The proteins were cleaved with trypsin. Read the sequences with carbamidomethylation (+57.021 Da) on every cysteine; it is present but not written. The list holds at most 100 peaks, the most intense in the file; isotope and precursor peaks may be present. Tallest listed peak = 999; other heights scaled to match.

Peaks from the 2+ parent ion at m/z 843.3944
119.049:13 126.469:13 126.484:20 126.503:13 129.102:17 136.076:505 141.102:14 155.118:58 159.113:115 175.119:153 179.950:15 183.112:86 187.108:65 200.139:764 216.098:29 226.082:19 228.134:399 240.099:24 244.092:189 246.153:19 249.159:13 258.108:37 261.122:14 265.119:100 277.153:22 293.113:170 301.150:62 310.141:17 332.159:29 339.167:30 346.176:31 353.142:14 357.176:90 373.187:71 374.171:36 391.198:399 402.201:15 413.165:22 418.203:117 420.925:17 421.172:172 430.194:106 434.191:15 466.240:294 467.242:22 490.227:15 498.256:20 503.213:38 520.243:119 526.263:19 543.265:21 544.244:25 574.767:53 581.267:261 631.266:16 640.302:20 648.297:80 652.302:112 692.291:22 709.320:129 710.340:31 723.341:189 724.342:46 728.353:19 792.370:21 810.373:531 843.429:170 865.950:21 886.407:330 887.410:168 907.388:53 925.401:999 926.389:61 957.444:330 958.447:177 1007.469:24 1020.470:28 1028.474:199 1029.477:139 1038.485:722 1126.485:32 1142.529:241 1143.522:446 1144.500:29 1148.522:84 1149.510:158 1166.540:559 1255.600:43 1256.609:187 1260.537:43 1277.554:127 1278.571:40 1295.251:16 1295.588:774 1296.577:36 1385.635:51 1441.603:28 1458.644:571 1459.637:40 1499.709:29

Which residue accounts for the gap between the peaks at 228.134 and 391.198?
gap=163.064; residue=tyrosine (Y); residue mass=163.063

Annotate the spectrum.
175.119,y1 +R
418.203,y3 +NE
581.267,y4 +Y
709.320,y5 +Q
810.373,y6 +T
925.401,y7 +D
1038.485,y8 +I
1166.540,y9 +Q
1295.588,y10 +E
1458.644,y11 +Y
228.134,b2 +NL
391.198,b3 +Y
520.243,b4 +E
648.297,b5 +Q
692.291,y5-NH3
792.370,y6-H2O
907.388,y7-H2O
1020.470,y8-H2O
1148.522,y9-H2O
1149.510,y9-NH3
574.767,y9-H2O^2
373.187,b3-H2O
374.171,b3-NH3
503.213,b4-NH3
631.266,b5-NH3
200.139,a2
216.098,internal NE-CO
226.082,internal NE-H2O
240.099,internal EQ-H2O
244.092,internal NE
249.159,internal LY-CO
258.108,internal EQ
265.119,internal YE-CO
277.153,internal LY
293.113,internal YE
357.176,internal QID
421.172,internal YEQ
136.076,immonium Y
1459.637,y11 iso1

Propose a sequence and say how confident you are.
1. NLYEQIDTQYNER	99%

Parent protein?
Zn(2)-C6 fungal-type domain-containing protein (SMACR_05455, A0A8S8ZN00), residues 572 to 584.